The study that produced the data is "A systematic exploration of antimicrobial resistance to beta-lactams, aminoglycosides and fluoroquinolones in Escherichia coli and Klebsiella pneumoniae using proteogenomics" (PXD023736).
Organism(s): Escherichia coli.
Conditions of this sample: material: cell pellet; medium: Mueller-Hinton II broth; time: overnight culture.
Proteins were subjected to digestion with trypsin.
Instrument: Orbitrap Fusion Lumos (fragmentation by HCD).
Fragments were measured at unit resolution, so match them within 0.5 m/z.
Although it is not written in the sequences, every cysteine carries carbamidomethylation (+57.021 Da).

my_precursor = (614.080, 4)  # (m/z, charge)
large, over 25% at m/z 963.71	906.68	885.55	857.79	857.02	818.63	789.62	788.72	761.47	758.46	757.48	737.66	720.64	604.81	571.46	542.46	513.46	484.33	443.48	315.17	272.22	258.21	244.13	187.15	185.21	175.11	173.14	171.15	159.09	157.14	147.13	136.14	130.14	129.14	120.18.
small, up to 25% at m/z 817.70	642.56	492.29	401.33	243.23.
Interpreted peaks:
y1: 175.11
y3++: 173.14
y20+++: 737.66
b2: 244.13
b4++: 243.23
b5: 542.46
b9++: 492.29
b12++: 642.56
y1-H2O: 157.14
immonium W: 159.09
ID: GWIKGTPQDGGWIGWMIKPLGR
Confidence: 75%